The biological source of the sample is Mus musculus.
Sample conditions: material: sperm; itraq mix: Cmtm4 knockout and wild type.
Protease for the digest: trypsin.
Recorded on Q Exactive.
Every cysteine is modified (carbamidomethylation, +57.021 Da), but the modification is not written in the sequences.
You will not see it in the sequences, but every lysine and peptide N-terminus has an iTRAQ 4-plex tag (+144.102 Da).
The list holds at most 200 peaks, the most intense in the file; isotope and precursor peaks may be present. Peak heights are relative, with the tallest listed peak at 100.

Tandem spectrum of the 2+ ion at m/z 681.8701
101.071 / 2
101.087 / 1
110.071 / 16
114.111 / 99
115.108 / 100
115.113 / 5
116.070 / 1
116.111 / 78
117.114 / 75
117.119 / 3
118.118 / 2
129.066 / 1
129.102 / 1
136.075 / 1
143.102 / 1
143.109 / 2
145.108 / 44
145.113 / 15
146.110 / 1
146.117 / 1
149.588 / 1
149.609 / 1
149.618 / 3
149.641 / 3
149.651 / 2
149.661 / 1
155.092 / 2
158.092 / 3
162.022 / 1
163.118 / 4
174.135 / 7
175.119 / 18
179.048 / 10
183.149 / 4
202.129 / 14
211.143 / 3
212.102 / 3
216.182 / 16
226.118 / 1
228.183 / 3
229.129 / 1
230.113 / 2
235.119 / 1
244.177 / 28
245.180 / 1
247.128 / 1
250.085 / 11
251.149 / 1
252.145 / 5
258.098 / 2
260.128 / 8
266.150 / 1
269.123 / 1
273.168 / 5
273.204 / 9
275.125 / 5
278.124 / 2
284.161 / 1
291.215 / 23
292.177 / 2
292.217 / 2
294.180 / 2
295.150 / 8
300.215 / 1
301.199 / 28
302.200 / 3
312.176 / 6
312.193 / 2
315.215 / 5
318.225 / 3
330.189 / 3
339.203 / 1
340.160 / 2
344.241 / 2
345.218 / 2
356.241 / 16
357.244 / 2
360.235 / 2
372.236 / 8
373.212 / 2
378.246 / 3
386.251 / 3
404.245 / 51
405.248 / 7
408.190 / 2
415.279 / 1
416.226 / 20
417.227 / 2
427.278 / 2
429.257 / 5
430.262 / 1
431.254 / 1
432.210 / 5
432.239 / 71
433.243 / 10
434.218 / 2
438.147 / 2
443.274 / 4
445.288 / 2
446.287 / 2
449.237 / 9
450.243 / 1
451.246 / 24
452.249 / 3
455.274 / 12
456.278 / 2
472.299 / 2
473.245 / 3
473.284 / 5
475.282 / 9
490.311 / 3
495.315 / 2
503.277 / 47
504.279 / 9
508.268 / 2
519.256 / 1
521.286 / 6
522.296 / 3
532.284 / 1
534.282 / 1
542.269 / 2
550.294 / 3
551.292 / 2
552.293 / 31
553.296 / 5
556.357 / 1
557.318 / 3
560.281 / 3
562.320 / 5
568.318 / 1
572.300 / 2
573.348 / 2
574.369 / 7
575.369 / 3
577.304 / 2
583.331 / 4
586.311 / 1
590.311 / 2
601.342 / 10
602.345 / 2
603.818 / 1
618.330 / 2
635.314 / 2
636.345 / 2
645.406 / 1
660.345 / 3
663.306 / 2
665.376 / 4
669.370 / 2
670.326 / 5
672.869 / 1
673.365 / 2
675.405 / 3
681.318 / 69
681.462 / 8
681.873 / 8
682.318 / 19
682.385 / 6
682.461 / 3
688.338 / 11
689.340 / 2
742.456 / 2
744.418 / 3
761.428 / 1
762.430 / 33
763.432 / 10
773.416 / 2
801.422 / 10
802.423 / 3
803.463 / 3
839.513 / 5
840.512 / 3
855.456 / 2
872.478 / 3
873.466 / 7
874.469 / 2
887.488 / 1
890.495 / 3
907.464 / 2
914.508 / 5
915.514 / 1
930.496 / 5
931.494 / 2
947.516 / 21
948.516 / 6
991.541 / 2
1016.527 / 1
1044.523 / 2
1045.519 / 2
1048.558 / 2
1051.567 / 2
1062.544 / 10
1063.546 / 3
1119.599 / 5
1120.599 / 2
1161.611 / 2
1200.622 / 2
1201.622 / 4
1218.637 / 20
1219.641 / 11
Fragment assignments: 115.108 = tag reporter, 114.111 = tag reporter, 116.111 = tag reporter, 117.114 = tag reporter, 145.108 = whole tag, 301.199 = b2, 947.516 = y8, 416.226 = b3, 175.119 = y1, 110.071 = immonium H, 202.129 = b1, 688.338 = b6, 1062.544 = y9, 801.422 = b7, 449.237 = y3, 273.204 = a2, 295.150 = y2-NH3, 681.873 = p++, 174.135 = a1, 873.466 = y7-NH3, 312.176 = y2, 948.516 = y8 isotope, 670.326 = b6-H2O, 914.508 = b8, 115.113 = tag reporter, 432.210 = y3-NH3, 930.496 = y8-NH3, 562.320 = y4, 158.092 = y1-NH3, 1063.546 = y9 isotope, 473.245 = b4, 302.200 = b2 isotope, 890.495 = y7, 560.281 = b5, 803.463 = y6, 802.423 = b7 isotope, 675.405 = y5, 660.345 = a6, 872.478 = y7-H2O, 117.119 = tag reporter, 1045.519 = y9-NH3, 689.340 = b6 isotope, 874.469 = y7-NH3 isotope, 572.300 = y10-H2O++, 542.269 = b5-H2O, 101.071 = immonium Q, 417.227 = b3 isotope, 1051.567 = b9, 118.118 = tag reporter isotope, 1161.611 = y10, 931.494 = y8-NH3 isotope, 673.365 = p-H2O++ isotope, 450.243 = y3 isotope, 672.869 = p-H2O++, 146.110 = whole tag isotope, 532.284 = a5, 915.514 = b8 isotope
Match: GVN[Deamidated]GSQLLHHR
Certainty: 0.99
Modified residues: deamidation on N3 | Calculated monoisotopic mass: 1361.7286 Da | Mass error: -2.2 ppm | Explained intensity: 45% | Bonds covered: 10 of 10 | From protein: Sperm-associated antigen 11B (Spag11b, Q3UW43) | Species: Mus musculus | Residues whose order the peaks leave open: none